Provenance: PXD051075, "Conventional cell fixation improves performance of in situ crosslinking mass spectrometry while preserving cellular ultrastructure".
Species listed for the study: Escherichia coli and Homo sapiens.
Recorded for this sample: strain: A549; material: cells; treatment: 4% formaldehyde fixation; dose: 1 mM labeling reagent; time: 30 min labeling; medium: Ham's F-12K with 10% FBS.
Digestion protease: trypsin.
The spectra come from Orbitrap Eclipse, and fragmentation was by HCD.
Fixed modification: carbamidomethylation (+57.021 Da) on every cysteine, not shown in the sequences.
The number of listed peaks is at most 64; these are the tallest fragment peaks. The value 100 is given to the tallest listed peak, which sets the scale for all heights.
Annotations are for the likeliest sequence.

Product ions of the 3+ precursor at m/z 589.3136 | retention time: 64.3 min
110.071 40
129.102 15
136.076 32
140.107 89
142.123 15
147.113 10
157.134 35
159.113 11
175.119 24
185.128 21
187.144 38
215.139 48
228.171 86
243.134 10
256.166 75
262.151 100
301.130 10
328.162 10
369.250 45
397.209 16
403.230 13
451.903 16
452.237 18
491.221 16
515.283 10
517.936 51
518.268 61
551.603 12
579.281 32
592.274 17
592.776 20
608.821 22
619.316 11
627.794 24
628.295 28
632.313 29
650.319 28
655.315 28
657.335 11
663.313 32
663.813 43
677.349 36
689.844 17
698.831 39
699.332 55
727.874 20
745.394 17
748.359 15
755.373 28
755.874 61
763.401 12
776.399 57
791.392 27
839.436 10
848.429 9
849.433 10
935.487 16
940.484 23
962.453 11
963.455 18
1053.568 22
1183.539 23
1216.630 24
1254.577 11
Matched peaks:
y1 +R: 175.119
y3 +VE: 403.230
y5 +HD: 655.315
y5^2: 328.162
y6 +K[Propionyl]: 839.436
y7 +T: 940.484
y8 +L: 1053.568
y9 +Y: 1216.630
y9^2: 608.821
y10^2 +H: 677.349
y11^2 +T: 727.874
y12^2 +P: 776.399
y12^3: 517.936
b2 +LT: 215.139
a2: 187.144
imm. H: 110.071
imm. Y: 136.076
y12^3 13C: 518.268
Interpretation: LTPTHYLTK[Propionyl]HDVER
Match confidence: 0.90
Modified residues: propionylation on K9
Calculated mass: 1764.9159 Da
Precursor mass error: +1.7 ppm
Cleavages seen: 10 of 13
Protein match: Dolichyl-diphosphooligosaccharide--protein glycosyltransferase subunit 2 (RPN2, P04844)
Protein positions: 23-36
Neutral mass: 1764.919 Da
Specificity: one end was not made by the enzyme